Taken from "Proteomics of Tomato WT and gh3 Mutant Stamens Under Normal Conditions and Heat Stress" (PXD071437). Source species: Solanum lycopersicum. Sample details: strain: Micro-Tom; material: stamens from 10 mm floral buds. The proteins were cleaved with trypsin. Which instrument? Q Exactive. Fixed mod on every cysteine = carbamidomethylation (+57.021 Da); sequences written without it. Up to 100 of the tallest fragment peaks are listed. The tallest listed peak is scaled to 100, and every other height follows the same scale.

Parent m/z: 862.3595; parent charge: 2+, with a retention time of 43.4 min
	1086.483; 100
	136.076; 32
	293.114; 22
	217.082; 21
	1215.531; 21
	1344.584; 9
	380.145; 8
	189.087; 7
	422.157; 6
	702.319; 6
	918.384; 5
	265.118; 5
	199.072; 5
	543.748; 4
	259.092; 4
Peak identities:
136.076 → imm. Y
189.087 → a2
199.072 → b2-H2O
217.082 → b2
259.092 → int EE
265.118 → int EY-CO
293.114 → int EY
380.145 → b3
422.157 → int EYE
543.748 → y10^2
702.319 → y6
918.384 → y8
1086.483 → y10
1215.531 → y11
1344.584 → y12
Match: SEYEEPASEYGSGYR [0.90]
Modified residues: none
Chemical formula: C74H102N18O30
Matched intensity: 100%
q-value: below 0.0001
Organism: Solanum lycopersicum
Residues the ladder does not order: S1-E2, P6-A7, S8-E9, Y10-R15